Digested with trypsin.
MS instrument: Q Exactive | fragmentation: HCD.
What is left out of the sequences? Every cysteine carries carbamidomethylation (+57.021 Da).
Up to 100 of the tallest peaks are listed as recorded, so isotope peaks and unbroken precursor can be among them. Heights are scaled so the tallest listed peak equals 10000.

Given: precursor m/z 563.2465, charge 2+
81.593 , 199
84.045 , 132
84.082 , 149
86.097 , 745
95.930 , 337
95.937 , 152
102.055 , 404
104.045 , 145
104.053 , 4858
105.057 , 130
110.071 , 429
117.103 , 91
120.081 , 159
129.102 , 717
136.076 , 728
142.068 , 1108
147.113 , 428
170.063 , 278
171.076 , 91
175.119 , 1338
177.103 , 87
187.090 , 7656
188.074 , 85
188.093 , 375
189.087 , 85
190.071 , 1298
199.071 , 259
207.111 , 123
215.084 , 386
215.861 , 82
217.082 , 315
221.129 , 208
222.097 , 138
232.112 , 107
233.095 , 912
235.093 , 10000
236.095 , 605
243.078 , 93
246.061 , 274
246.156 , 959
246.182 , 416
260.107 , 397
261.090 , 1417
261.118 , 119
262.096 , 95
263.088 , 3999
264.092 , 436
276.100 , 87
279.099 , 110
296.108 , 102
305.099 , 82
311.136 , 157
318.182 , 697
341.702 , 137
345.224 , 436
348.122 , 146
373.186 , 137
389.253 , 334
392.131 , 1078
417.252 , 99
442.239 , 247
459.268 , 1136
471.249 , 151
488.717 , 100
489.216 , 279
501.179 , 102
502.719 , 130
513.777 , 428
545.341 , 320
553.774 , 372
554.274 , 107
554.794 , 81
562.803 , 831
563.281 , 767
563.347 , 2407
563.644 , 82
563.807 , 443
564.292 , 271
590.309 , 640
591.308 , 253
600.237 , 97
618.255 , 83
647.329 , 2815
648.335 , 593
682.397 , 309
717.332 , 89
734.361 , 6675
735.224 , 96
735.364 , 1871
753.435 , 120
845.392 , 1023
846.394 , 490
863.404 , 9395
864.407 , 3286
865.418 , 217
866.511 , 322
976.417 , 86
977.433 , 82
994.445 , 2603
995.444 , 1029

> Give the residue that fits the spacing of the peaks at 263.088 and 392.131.
Measured gap 129.043 versus residue mass 129.043: a match to glutamate (E).

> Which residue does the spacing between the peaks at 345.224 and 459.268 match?
The spacing of 114.044 matches asparagine (N), whose residue mass is 114.043.

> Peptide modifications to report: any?
No, there is none to report.

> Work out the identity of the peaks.
y1 +R	175.119
y2 +A	246.156
y3 +V	345.224
y4 +N	459.268
y5 +M	590.309
y6 +G	647.329
y7 +S	734.361
y8 +E	863.404
y9 +M	994.445
b2 +MM	263.088
b3 +E	392.131
y4-NH3	442.239
y7-NH3	717.332
y8-H2O	845.392
y9-H2O^2+	488.717
y9-NH3^2+	489.216
a2	235.093
int(ES-CO)	189.087
int(ES-H2O)	199.071
int(ES)	217.082
int(ME-CO)	233.095
int(ME-H2O)	243.078
int(ME)	261.090
int(SGM)	276.100
int(MES)	348.122
imm(E-H2O)	84.045
imm(E)	102.055
imm(M)	104.053
imm(M) iso1	105.057
a2 iso1	236.095
int(ME) iso1	262.096
b2 iso1	264.092
y5 iso1	591.308
y6 iso1	648.335
y7 iso1	735.364
y8-H2O iso1	846.394
y8 iso1	864.407
y8 iso2	865.418
y9 iso1	995.444

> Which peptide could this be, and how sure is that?
1. MMESGMNVAR: 99%

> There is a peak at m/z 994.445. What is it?
The identity of the m/z 994.445 peak is y9: the last 9 residues (MESGMNVAR), charge 1+.

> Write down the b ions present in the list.
b2 and b3.

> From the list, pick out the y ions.
y1, y2, y3, y4, y5, y6, y7, y8 and y9.

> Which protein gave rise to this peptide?
Pyruvate kinase (PSYICH_LOCUS8214, A0A9P0GF63), residues 118 to 127.